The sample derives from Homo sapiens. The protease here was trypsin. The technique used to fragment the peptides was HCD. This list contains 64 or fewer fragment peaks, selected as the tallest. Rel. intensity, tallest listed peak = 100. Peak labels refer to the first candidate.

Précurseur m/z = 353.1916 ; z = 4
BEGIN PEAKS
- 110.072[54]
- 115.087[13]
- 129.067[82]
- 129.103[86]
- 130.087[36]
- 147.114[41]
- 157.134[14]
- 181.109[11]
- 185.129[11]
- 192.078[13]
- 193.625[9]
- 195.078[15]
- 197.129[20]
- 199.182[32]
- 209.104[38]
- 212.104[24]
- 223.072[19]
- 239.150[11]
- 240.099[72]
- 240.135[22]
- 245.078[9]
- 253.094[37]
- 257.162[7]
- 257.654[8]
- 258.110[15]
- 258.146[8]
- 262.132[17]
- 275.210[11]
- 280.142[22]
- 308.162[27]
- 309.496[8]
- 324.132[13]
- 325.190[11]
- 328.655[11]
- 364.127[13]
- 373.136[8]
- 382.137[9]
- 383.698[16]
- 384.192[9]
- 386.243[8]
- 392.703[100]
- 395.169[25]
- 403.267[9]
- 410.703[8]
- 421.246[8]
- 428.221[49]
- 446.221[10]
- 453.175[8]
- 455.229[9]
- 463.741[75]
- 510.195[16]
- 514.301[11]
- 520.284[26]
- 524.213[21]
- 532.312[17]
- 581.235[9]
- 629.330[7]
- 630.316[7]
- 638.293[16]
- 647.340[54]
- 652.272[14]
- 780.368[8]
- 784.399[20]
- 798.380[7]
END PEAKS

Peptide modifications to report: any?
No, there is none to report.

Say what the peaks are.
147.114 -> y1; 275.210 -> y2; 403.267 -> y3; 532.312 -> y4; 647.340 -> y5; 784.399 -> y6; 392.703 -> y6²⁺; 428.221 -> y7²⁺; 463.741 -> y8²⁺; 309.496 -> y8³⁺; 520.284 -> y9²⁺; 258.110 -> b2; 129.103 -> y1-H2O; 130.087 -> y1-NH3; 386.243 -> y3-NH3; 193.625 -> y3-NH3²⁺; 514.301 -> y4-H2O; 257.654 -> y4-H2O²⁺; 258.146 -> y4-NH3²⁺; 629.330 -> y5-H2O; 630.316 -> y5-NH3; 383.698 -> y6-H2O²⁺; 384.192 -> y6-NH3²⁺; 455.229 -> y8-NH3²⁺; 240.099 -> b2-H2O; 157.134 -> internal LA-CO; 181.109 -> internal AH-CO; 185.129 -> internal LA; 209.104 -> internal AH; 245.078 -> internal DE; 253.094 -> internal HD; 257.162 -> internal QK; 280.142 -> internal AAH; 324.132 -> internal AHD; 364.127 -> internal HDE-H2O; 373.136 -> internal DEQ; 382.137 -> internal HDE; 395.169 -> internal AAHD; 453.175 -> internal AHDE; 510.195 -> internal HDEQ; 110.072 -> imm. H

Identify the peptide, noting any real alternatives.
EQLLAAHDEQKK - 0.99

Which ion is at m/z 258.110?
Assignment for m/z 258.110: b2, i.e. the first 2 residues (EQ), charge 1+.

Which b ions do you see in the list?
b2.

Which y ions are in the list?
y1, y2, y3, y4, y5, y6, y7, y8 and y9.

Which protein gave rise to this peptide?
Transcription factor SOX-5 (SOX5, P35711), residues 214 to 225 (other genes whose proteins hold it: 1).